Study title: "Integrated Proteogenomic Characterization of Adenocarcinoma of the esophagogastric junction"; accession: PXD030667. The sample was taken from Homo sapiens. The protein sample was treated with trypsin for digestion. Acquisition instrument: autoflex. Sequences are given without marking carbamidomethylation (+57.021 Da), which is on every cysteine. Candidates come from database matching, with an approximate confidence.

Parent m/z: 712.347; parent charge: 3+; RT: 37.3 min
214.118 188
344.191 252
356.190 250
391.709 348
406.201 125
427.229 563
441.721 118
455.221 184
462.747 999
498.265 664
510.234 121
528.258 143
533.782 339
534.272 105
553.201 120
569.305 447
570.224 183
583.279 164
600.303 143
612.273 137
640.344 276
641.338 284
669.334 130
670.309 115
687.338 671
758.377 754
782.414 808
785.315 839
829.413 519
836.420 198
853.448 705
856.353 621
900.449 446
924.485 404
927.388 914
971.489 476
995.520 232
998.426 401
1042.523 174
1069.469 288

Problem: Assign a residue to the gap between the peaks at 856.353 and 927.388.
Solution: Delta = 71.035; match: alanine (A) (residue mass 71.037).

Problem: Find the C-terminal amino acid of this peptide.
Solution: Lysine [K].

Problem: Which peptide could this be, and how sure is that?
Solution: LAQQQAAAAAAAAAAASQQGS[+79.9663]AK (0.99)

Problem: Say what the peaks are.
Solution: 214.118 internal AAA, 344.191 y4-98, 553.201 y5-17, 569.305 b5, 570.224 y5, 600.303 y6-98, 640.344 b6, 687.338 y7-98, 758.377 y8-98, 782.414 b8, 785.315 y7, 829.413 y9-98, 836.420 b9-17, 853.448 b9, 856.353 y8, 900.449 y10-98, 924.485 b10, 927.388 y9, 971.489 y11-98, 995.520 b11, 998.426 y10, 1042.523 y12-98, 1069.469 y11

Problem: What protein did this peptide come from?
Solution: F-box-like/WD repeat-containing protein TBL1XR1 (TBL1XR1, Q9BZK7), residues 103 to 125.

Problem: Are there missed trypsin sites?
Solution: No site was missed.

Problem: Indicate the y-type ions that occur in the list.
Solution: y5, y7, y8, y9, y10 and y11.